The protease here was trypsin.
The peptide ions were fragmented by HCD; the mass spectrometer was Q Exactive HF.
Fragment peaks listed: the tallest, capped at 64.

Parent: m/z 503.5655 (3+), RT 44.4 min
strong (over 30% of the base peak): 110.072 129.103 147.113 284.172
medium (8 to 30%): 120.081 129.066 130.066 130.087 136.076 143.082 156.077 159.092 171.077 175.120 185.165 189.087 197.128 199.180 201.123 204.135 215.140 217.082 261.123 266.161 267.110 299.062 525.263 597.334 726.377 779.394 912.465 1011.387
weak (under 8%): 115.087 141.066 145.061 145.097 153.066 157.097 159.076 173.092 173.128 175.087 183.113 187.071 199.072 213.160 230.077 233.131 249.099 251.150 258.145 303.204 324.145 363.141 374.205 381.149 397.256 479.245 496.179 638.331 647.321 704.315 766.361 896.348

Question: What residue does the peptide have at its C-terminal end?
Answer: The residue is lysine (K).

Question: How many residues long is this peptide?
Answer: Peptide length = 12 residues.

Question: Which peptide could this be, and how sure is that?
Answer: TDNEHWEAEIHK (secure)

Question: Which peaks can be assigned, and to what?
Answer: imm(H) (110.07) | y1-H2O (129.10) | y1-NH3 (130.09) | y1 (147.11) | imm(W) (159.09) | a2 (189.09) | b2-H2O (199.07) | b2 (217.08) | y2-H2O (266.16) | y2 (284.17) | y3 (397.26) | internal-DNEH (496.18) | y8^2 (525.26) | y5 (597.33) | y11^2 (704.32) | y6 (726.38) | y7 (912.47)

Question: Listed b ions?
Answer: b2.

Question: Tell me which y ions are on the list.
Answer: y1, y2, y3, y5, y6, y7, y8 and y11.

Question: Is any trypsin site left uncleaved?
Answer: None.

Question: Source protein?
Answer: L-lactate dehydrogenase (ldh-1, Q27888, Caenorhabditis elegans), residues 222 to 233.